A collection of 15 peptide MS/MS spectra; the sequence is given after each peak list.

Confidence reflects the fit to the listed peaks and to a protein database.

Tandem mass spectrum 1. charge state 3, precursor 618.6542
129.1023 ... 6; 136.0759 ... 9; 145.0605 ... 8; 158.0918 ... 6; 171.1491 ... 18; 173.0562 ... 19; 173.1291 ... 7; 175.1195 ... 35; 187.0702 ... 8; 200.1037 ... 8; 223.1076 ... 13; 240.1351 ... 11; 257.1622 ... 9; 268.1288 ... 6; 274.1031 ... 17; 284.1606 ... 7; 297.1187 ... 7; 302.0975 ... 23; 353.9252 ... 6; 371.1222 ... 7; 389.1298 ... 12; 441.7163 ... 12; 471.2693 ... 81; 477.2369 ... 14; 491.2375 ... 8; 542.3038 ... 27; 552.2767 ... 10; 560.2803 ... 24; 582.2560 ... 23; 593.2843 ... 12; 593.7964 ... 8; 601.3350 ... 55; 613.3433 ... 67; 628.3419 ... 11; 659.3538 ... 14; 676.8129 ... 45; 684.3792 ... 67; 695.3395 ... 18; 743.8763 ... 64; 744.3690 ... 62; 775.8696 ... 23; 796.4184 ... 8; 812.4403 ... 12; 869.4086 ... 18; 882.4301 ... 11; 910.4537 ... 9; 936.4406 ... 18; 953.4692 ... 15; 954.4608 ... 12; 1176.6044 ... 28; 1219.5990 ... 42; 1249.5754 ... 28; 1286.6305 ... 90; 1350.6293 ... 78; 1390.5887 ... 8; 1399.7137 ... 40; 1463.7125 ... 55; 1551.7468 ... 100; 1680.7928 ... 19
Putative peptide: VVDNTVQGSAAQAAAPAQR
Confidence: 90%
Mods: none
Share of listed intensity explained: 28%
Ions assigned: y4 471.2693, y6 613.3433, y7 684.3792, b16-NH3 1463.7125, y1 175.1195, y5 542.3038, a2 171.1491, b10-H2O 953.4692, y8 812.4403, b10-NH3 954.4608, b9-H2O 882.4301, internal AAP 240.1351, y1-NH3 158.0918

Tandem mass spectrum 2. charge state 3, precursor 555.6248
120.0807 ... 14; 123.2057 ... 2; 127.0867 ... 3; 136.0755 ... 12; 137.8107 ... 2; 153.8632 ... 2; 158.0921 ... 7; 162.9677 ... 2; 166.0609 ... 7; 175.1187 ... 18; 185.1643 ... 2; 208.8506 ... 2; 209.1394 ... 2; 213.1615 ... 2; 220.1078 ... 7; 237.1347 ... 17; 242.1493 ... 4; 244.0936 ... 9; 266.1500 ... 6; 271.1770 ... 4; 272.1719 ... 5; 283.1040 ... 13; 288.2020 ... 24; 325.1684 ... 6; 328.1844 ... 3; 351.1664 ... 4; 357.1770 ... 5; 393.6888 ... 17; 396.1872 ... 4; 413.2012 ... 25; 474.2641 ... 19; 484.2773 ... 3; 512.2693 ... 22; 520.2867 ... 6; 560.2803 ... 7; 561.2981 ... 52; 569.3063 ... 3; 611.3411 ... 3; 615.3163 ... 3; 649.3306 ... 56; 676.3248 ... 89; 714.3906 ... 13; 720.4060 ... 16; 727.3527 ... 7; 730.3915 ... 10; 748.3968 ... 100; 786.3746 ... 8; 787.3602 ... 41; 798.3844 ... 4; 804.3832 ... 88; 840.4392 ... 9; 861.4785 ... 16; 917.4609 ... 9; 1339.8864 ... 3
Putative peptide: VHPSVEVIQDSGELR
Confidence: 99%
Mods: none
Share of listed intensity explained: 83%
Ions assigned: b7 748.3968, y6 676.3248, y7 804.3832, b6 649.3306, y5 561.2981, y7-NH3 787.3602, internal PSVE 413.2012, y2 288.2020, internal PSVEV 512.2693, y4 474.2641, y1 175.1187, y7-H2O++ 393.6888, b2 237.1347, b8 861.4785, a7 720.4060, b7-H2O 730.3915, y8 917.4609, internal QD 244.0936, y7-H2O 786.3746, y1-NH3 158.0921, b6++ 325.1684, b5 520.2867, internal IQD 357.1770, y2-NH3 271.1770, internal IQ 242.1493, internal VEV 328.1844, internal VI-CO 185.1643, a2 209.1394, internal VI 213.1615

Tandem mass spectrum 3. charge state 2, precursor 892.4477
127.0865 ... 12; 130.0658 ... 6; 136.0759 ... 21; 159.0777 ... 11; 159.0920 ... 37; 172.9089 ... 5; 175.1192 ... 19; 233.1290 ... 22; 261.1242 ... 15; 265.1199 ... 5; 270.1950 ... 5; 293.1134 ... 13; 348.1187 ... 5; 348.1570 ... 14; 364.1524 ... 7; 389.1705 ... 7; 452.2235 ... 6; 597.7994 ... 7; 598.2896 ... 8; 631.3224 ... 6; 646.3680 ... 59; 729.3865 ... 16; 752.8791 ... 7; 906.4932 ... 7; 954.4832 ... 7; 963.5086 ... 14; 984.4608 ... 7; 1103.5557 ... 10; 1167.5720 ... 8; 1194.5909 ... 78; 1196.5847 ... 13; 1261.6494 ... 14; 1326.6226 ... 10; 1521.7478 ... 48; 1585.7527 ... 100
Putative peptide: VVPYSAGM[+15.9949]GLM[+15.9949]PGGIFR
Confidence: 90%
Mods: oxidation on M8 and oxidation on M11
Share of listed intensity explained: 46%
Ions assigned: y15 1585.7527, y6 646.3680, y15-CH4SO 1521.7478, Imm-Y 136.0759, y1 175.1192, internal PYS 348.1570, y9 963.5086, y11 1167.5720, y8 906.4932

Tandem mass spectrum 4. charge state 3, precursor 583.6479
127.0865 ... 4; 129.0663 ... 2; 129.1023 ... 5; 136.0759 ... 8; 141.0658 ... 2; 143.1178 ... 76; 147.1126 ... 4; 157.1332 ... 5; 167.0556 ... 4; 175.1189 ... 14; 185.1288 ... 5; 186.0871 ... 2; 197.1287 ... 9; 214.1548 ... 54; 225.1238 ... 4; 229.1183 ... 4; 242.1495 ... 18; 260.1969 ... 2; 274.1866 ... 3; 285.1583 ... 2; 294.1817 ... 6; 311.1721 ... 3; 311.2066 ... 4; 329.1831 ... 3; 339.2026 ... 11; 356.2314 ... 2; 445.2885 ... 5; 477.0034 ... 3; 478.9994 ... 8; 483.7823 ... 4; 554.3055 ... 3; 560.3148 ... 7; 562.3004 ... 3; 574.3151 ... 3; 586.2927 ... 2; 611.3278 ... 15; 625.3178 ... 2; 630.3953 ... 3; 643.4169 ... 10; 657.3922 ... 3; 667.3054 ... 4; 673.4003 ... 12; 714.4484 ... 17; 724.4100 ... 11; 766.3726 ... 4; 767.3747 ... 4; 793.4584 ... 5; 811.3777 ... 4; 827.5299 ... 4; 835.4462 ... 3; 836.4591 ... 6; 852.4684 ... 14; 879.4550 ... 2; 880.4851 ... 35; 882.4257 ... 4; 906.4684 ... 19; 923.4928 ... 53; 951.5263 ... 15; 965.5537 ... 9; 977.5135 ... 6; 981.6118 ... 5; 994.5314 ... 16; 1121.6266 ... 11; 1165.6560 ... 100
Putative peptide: QLANEEVIQLGHIER
Confidence: 99%
Mods: none
Share of listed intensity explained: 22%
Ions assigned: a2 214.1548, b2 242.1495, y5 611.3278, y1 175.1189, y7 852.4684, y6 724.4100, y8 965.5537, b2-NH3 225.1238, b6-H2O 667.3054, b7-H2O 766.3726, y7-NH3 835.4462, y4 554.3055, b8-H2O 879.4550

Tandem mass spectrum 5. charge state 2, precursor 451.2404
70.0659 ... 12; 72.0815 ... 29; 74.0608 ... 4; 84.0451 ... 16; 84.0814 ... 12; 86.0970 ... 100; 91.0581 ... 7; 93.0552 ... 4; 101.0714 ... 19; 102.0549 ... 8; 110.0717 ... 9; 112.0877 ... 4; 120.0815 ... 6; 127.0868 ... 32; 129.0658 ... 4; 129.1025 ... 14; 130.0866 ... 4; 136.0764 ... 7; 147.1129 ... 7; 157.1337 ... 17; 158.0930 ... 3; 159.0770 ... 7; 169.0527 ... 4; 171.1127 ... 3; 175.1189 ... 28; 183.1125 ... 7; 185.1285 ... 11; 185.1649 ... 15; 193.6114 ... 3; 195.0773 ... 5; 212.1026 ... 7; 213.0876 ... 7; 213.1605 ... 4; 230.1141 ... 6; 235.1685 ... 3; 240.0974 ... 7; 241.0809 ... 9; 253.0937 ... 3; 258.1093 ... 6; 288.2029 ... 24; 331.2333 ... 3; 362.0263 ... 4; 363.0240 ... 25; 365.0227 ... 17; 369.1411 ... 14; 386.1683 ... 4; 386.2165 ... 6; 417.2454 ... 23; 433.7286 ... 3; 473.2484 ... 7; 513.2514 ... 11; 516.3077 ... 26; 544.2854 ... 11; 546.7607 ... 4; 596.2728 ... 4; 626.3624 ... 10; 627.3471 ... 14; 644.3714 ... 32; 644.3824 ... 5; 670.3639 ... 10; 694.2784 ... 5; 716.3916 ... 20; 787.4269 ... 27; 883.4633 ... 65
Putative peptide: QEQVELR
Confidence: 99%
Mods: none
Share of listed intensity explained: 44%
Ions assigned: Imm-L/I 86.0970, y5 644.3714, Imm-V 72.0815, y1 175.1189, y2 288.2029, y3 417.2454, a1 101.0714, Imm-E-H2O 84.0451, b3-NH3 369.1411, y5-NH3 627.3471, y5-H2O 626.3624, b2-NH3 241.0809, Imm-E 102.0549, b2-H2O 240.0974, b2 258.1093, a2 230.1141, b5-H2O 596.2728, b3 386.1683, Imm-R-NH3 112.0877, y1-NH3 158.0930

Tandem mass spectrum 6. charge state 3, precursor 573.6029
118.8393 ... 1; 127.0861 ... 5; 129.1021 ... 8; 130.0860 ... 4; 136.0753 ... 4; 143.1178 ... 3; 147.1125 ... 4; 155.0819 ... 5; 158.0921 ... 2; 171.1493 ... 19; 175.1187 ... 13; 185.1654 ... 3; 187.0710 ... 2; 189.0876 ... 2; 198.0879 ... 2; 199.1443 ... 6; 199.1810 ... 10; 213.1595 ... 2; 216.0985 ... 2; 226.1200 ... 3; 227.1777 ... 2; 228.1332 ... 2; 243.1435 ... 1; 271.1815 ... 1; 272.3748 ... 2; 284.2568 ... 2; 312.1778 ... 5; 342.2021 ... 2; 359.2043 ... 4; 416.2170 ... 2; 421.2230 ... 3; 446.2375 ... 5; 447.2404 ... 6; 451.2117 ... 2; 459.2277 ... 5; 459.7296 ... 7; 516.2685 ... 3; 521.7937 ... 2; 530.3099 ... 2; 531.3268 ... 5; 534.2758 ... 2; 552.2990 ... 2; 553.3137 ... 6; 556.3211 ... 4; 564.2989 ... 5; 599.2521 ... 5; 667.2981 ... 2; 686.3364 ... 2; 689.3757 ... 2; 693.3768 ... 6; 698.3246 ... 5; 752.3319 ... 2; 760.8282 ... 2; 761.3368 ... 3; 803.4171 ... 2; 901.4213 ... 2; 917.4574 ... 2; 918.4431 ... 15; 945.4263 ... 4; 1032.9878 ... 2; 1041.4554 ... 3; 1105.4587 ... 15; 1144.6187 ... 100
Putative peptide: VVSTNIC[+57.0215]GSDQHM[+15.9949]VR
Confidence: 99%
Mods: carbamidomethylation on C7 and oxidation on M13
Share of listed intensity explained: 26%
Ions assigned: a2 171.1493, y9 1105.4587, b9 918.4431, y1 175.1187, b2 199.1443, y8 945.4263, y9-CH4SO 1041.4554, y13++ M+1 761.3368, y3 421.2230, y13++ 760.8282, b9-NH3 901.4213, y5 686.3364, y13-NH3++ 752.3319, y1-NH3 158.0921, internal STNI 416.2170

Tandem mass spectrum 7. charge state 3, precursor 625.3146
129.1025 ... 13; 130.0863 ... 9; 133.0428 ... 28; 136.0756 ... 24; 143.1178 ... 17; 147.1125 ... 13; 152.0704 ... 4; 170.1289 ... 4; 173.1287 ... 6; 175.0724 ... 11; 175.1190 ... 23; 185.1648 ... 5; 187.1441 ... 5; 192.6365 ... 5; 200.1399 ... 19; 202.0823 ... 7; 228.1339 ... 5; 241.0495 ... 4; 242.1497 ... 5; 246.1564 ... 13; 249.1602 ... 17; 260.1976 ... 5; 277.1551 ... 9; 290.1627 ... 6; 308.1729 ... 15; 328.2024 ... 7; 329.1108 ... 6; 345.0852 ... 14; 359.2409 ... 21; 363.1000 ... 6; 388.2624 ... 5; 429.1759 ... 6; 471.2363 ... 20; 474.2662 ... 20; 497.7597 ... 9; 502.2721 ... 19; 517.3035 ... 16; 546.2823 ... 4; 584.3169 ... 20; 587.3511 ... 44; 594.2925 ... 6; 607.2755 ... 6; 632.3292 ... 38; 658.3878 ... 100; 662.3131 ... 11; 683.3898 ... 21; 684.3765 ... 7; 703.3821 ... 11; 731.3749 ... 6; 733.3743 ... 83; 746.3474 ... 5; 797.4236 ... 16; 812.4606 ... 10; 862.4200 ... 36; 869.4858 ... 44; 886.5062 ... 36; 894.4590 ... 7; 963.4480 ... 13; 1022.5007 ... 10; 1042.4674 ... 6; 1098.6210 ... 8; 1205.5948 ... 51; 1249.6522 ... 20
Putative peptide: GLHYLVNNTETDEQLK
Confidence: 99%
Mods: none
Share of listed intensity explained: 37%
Ions assigned: y6 733.3743, y5 632.3292, y7 862.4200, Imm-Y 136.0756, b6 683.3898, b5 584.3169, b4 471.2363, a2 143.1178, b7 797.4236, y4 517.3035, b3 308.1729, y1 147.1125, y8 963.4480, y1-H2O 129.1025, b9-H2O++ 497.7597, y1-NH3 130.0863, b8-NH3 894.4590, b3-H2O 290.1627, y3 388.2624, y2 260.1976

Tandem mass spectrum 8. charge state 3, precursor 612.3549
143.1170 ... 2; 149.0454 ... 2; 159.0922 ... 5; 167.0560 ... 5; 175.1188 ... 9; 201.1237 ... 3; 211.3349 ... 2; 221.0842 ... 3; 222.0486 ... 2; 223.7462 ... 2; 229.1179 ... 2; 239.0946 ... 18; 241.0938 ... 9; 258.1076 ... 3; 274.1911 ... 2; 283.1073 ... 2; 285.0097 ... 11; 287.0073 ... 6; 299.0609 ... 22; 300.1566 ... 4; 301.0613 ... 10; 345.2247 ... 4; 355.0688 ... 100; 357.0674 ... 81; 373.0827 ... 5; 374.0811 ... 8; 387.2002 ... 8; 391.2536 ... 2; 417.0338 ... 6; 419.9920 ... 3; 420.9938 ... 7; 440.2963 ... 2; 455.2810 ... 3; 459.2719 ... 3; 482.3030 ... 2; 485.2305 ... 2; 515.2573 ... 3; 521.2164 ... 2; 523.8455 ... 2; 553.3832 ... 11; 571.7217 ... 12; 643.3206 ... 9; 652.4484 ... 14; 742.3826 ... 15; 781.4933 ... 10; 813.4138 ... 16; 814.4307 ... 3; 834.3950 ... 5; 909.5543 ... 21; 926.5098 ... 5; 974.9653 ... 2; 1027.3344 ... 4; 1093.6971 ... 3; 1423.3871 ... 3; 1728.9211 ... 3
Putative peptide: RLAVLVEQLAVQQPDR
Confidence: 99%
Mods: none
Share of listed intensity explained: 26%
Ions assigned: b8 909.5543, y7 813.4138, y6 742.3826, b6 652.4484, b5 553.3832, b7 781.4933, y5 643.3206, y1 175.1188, y3 387.2002, y8 926.5098, b8++ 455.2810, y4 515.2573, b4 440.2963, b7++ 391.2536

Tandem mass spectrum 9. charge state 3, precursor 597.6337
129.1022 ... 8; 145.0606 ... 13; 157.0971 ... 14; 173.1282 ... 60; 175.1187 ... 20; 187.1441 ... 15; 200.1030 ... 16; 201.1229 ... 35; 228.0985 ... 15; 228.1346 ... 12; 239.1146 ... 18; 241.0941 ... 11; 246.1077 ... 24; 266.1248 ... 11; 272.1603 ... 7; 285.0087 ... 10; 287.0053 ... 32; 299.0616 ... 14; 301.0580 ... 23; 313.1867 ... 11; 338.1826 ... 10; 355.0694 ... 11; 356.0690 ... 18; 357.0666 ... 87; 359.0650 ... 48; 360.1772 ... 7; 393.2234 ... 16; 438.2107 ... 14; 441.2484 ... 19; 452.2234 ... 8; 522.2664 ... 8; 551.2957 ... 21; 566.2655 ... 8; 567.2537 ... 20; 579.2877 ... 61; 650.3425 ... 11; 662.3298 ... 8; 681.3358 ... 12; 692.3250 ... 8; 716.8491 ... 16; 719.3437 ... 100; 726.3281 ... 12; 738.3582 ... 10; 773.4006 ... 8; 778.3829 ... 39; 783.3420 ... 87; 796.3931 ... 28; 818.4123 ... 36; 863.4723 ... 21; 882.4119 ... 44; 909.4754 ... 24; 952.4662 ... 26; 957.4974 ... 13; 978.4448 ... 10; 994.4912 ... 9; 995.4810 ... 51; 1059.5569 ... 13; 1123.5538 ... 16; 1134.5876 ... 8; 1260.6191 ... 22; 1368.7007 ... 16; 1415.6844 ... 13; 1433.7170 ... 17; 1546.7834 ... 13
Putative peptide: SGTLATHQIVGM[+15.9949]GEAFR
Confidence: 99%
Mods: oxidation on M12
Share of listed intensity explained: 46%
Ions assigned: y7-CH4SO 719.3437, y7 783.3420, y5 579.2877, y8 882.4119, b8-H2O 778.3829, y8-CH4SO 818.4123, b8 796.3931, b3 246.1077, b9 909.4754, y11 1260.6191, y1 175.1187, y13-CH4SO 1368.7007, y13++ 716.8491, y3 393.2234, y10 1123.5538, b3-H2O 228.0985, internal ATHQ 438.2107, y10-CH4SO 1059.5569, b2 145.0606, y6 726.3281, y12++ 681.3358, y4 522.2664, y14++ 773.4006, internal GTL 272.1603

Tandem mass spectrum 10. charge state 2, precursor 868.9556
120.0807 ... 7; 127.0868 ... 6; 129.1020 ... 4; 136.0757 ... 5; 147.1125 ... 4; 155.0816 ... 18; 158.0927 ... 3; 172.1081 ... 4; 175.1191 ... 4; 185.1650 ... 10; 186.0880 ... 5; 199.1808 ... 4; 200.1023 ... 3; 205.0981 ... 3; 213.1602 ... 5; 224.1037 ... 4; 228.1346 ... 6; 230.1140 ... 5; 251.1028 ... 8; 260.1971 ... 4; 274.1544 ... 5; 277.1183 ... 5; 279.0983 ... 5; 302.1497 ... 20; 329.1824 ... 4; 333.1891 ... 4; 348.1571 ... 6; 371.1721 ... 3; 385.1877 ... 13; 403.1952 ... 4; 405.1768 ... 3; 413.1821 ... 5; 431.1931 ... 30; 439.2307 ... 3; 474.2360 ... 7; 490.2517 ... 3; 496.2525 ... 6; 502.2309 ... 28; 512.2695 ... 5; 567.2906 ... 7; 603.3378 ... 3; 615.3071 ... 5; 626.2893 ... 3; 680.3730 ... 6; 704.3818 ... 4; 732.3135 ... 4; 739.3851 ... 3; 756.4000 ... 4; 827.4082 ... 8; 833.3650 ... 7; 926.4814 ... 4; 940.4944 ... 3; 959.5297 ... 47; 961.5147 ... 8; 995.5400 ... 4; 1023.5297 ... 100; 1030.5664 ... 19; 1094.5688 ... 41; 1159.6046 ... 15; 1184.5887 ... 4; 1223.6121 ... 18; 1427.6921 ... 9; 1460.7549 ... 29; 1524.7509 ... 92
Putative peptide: LVPGFEAPVM[+15.9949]LAYSAR
Confidence: 99%
Mods: oxidation on M10
Share of listed intensity explained: 77%
Ions assigned: y9 1023.5297, y14 1524.7509, y9-CH4SO 959.5297, y10 1094.5688, internal PGFE 431.1931, y14-CH4SO 1460.7549, internal PGFEA 502.2309, internal PGF 302.1497, y10-CH4SO 1030.5664, y11 1223.6121, internal PG 155.0816, a2 185.1650, y13 1427.6921, y7 827.4082, internal YS 251.1028, Imm-F 120.0807, y5 567.2906, y4 496.2525, internal FEA 348.1571, internal PG-CO 127.0868, y6 680.3730, internal FE 277.1183, Imm-Y 136.0757, y9++ 512.2695, b2 213.1602, y1 175.1191, y3 333.1891, y8 926.4814, internal GF 205.0981, y1-NH3 158.0927, internal GFEA 405.1768

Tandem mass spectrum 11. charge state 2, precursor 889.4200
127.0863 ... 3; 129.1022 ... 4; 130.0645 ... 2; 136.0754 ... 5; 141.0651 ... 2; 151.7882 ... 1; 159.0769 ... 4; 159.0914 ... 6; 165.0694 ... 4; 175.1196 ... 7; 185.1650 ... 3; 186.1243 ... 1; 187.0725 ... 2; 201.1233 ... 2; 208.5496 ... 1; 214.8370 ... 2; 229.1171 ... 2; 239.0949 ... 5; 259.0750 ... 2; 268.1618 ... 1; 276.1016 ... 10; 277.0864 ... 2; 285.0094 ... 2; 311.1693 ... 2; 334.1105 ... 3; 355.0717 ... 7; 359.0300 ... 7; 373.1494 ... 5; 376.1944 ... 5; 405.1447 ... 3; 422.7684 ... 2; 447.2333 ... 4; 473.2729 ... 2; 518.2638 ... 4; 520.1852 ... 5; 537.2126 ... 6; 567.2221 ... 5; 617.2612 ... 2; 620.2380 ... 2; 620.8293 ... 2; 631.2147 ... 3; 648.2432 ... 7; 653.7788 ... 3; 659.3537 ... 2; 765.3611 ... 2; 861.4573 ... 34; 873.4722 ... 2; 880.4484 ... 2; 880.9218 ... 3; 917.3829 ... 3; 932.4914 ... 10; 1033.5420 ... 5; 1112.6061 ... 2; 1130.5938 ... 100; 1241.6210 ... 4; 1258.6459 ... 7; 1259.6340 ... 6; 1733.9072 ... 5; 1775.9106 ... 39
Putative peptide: WGEM[+15.9949]QPTAPVFAAGGSR
Confidence: 99%
Mods: oxidation on M4
Share of listed intensity explained: 62%
Ions assigned: y12 1130.5938, y9 861.4573, internal M[+15.9949]Q 276.1016, y10 932.4914, y13 1258.6459, y1 175.1196, b5 648.2432, Imm-W 159.0914, b4 520.1852, y11 1033.5420, b3 373.1494, y4 376.1944, y13-NH3 1241.6210, internal GE-CO 159.0769, y5 447.2333, y6 518.2638, b8 917.3829, internal EM[+15.9949]Q 405.1447, b5-NH3 631.2147, y13-H2O++ 620.8293, internal EM[+15.9949] 277.0864, internal EM[+15.9949]-H2O 259.0750, internal GE 187.0725

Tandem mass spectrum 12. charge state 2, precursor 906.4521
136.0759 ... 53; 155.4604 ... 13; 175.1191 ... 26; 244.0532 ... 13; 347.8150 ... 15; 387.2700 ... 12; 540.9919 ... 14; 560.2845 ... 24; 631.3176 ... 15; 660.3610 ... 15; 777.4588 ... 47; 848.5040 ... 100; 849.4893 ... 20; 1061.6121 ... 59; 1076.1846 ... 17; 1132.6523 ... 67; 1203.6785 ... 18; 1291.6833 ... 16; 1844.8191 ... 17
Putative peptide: ESTGM[+15.9949]SAANVAGAYVIVR
Confidence: 90%
Mods: oxidation on M5
Share of listed intensity explained: 68%
Ions assigned: y8 848.5040, y11 1132.6523, y10 1061.6121, Imm-Y 136.0759, y7 777.4588, y1 175.1191, y12 1203.6785, y3 387.2700

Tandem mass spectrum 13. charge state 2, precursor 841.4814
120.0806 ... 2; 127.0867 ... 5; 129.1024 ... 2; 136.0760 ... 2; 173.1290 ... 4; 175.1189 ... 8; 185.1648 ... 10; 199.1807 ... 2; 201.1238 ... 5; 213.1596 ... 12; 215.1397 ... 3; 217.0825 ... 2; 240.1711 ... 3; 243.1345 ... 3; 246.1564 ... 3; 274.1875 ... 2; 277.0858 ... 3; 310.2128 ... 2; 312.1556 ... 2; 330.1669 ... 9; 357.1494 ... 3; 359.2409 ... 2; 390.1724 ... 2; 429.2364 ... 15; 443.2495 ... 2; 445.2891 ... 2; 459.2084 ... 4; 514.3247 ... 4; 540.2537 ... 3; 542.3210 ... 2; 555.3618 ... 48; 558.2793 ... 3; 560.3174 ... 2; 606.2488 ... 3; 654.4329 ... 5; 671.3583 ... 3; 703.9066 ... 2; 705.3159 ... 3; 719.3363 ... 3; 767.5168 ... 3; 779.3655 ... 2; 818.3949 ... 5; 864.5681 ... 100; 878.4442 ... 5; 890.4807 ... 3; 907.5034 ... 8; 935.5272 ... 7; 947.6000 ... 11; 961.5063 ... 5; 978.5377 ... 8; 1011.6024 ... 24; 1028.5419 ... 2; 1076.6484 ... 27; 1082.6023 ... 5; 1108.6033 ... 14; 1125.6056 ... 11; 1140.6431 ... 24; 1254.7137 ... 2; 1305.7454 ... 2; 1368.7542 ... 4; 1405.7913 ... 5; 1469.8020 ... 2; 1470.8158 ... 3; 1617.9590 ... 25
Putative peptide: VLTDIEM[+15.9949]PLVPVLAR
Confidence: 99%
Mods: oxidation on M7
Share of listed intensity explained: 69%
Ions assigned: y8 864.5681, y5 555.3618, y10-CH4SO 1076.6484, y9 1011.6024, y10 1140.6431, b4 429.2364, b2 213.1596, y9-CH4SO 947.6000, a2 185.1648, internal LTD 330.1669, y1 175.1189, y6 654.4329, b7 818.3949, y12 1368.7542, a5 514.3247, internal TDIE 459.2084, b6 671.3583, internal EM[+15.9949] 277.0858, internal LT 215.1397, y7 767.5168, y2 246.1564, internal IE 243.1345, y13 M+1 1470.8158, internal LTD-H2O 312.1556, y13 1469.8020, internal IEM[+15.9949] 390.1724, internal TD 217.0825, b5 542.3210, internal LTDI 443.2495, internal PLV 310.2128, y3 359.2409, b9 1028.5419

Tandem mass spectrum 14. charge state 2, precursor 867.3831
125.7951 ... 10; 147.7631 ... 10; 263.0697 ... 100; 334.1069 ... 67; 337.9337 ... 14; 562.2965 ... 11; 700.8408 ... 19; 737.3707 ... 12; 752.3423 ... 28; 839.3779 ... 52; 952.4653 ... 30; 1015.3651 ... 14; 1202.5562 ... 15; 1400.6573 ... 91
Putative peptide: M[+15.9949]DAPTSYISPETYDK
Confidence: 90%
Mods: oxidation on M1
Share of listed intensity explained: 81%
Ions assigned: b2 263.0697, y12 1400.6573, b3 334.1069, y7 839.3779, y8 952.4653, y6 752.3423, y10 1202.5562

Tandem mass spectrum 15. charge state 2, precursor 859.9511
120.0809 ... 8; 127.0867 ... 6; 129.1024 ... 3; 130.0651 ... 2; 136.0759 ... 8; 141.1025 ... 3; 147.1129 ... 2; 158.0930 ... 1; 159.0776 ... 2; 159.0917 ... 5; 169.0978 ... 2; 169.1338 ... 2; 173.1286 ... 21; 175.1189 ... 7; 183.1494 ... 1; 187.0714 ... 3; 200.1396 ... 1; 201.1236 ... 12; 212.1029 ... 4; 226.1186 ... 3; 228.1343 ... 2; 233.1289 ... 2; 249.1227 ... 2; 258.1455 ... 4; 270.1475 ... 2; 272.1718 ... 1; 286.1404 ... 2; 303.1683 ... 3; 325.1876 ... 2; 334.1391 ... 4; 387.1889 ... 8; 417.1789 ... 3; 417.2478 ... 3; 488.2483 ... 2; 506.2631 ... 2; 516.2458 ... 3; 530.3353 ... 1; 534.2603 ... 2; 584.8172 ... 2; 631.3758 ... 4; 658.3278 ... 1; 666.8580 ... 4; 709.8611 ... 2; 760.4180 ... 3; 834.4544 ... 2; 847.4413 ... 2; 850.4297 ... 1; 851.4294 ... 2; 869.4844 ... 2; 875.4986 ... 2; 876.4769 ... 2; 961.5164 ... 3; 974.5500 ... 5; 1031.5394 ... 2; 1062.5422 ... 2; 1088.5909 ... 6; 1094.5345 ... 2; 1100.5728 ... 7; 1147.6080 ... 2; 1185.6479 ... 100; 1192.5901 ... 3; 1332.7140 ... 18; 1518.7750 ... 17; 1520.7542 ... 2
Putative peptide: TVGEFPNLTETLLER
Confidence: 99%
Mods: none
Share of listed intensity explained: 75%
Ions assigned: y10 1185.6479, a2 173.1286, y11 1332.7140, y13 1518.7750, b2 201.1236, b4 387.1889, Imm-F 120.0809, y1 175.1189, y9 1088.5909, y8 974.5500, internal GEF 334.1391, internal PN 212.1029, y11++ 666.8580, b3 258.1455, y5 631.3758, y6 760.4180, y3 417.2478, b5-H2O 516.2458, internal GE 187.0714, internal PNL 325.1876, b5 534.2603, a5 506.2631, y10-NH3++ 584.8172, internal VGE 286.1404, internal NL 228.1343, parent-NH3++ 851.4294, internal GE-CO 159.0776, internal NL-CO 200.1396, y1-NH3 158.0930, y4 530.3353

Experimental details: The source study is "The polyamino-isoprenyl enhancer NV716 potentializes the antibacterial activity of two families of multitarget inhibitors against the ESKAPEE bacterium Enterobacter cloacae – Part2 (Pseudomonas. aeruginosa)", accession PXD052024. Sample organism: Pseudomonas aeruginosa BWHPSA046. Protease used: trypsin. Acquisition was done on Q Exactive Plus. Fragments with a clear isotope pattern were recalculated as singly charged ions.